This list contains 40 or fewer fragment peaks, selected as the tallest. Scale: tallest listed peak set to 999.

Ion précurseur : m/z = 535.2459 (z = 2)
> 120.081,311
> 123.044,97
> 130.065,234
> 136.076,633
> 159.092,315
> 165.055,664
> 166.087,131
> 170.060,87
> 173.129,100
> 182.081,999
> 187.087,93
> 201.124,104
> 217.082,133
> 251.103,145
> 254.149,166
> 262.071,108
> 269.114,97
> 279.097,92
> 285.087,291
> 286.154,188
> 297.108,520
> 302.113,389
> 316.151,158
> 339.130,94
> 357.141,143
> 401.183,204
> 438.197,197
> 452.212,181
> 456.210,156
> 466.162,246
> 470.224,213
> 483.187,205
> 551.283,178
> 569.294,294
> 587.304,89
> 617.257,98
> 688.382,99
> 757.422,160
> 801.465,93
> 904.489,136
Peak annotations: 136.08 -> imm Y | 159.09 -> imm W | 182.08 -> y1 | 254.15 -> b3-H2O | 279.10 -> y2-H2O | 297.11 -> y2 | 316.15 -> SEV internal | 401.18 -> VWD internal | 470.22 -> b5-H2O | 483.19 -> y3 | 569.29 -> b6-H2O | 587.30 -> b6
Putative peptide: GTISEVWDY [fairly confident, 90%]
Mods: none; Precursor mass error: +0.8 ppm; Share of listed intensity explained: 44%; Bond coverage: 3 of 8; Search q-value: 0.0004; Taxon: Homo sapiens; Neutral mass: 1068.477 Da

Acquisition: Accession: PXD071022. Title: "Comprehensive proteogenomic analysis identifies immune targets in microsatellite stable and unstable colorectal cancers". The sample under study is from Homo sapiens. The sample: material: primary tumor tissue (colon); clinical group: colorectal adenocarcinoma; extract: HLA class I peptides (W6/32 immunoprecipitation). Protease: none. The measurements were made on Orbitrap Ascend.